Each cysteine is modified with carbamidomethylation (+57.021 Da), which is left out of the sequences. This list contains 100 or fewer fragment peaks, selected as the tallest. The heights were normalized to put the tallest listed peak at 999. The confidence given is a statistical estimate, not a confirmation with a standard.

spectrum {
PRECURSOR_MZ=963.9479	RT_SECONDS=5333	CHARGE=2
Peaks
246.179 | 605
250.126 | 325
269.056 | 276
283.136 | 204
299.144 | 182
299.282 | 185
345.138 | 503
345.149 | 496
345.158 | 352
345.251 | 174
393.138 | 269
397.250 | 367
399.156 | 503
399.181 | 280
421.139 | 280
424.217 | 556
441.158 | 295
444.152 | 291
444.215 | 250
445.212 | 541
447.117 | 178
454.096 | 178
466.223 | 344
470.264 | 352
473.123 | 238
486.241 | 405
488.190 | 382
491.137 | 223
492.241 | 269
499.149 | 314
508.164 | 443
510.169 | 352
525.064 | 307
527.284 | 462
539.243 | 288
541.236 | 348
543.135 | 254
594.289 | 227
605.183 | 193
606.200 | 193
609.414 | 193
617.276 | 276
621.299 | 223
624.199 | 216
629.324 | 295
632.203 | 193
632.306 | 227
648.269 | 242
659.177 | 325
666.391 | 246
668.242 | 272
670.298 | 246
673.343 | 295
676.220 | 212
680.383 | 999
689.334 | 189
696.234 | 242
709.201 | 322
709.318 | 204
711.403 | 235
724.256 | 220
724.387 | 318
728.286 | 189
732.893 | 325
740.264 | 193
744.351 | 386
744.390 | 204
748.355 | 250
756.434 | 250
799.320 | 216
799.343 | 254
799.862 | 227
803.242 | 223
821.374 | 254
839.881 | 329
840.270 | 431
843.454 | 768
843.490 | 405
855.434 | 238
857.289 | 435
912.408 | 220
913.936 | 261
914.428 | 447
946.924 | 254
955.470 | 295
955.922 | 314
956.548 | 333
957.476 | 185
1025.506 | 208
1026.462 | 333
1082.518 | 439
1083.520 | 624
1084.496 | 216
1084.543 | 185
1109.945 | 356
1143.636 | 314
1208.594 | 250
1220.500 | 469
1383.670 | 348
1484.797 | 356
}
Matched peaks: 246.18 (y2 +VK), 345.25 (y3 +V), 843.45 (y7), 393.14 (b3 +YDN), 508.16 (b4 +D), 857.29 (b7 +DYA), 470.26 (y8-NH3++), 527.28 (y9-NH3++), 491.14 (b4-NH3), 605.18 (b5-H2O), 840.27 (b7-NH3)
Match: YDNDDYANIYTSFVVK - strong, 90%
Calculated monoisotopic mass: 1925.8683 Da
Backbone bonds with an ion: 6 of 15
From protein: Threonine dehydratase, mitochondrial (SPBC1677.03c, O94634)
Organism: Schizosaccharomyces pombe
Precursor neutral mass: 1925.881 Da
Stretches of unproven order: Y1-N3, D5-A7, N8-I9, Y10-F13, V15-K16

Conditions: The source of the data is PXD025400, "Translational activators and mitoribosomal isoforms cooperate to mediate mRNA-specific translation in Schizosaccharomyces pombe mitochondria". The specimen is from Schizosaccharomyces pombe 927. The sample: material: mitochondria; extract: anti-cMyc immunoprecipitate. Peptides were generated by digestion with trypsin. Instrument = timsTOF Pro.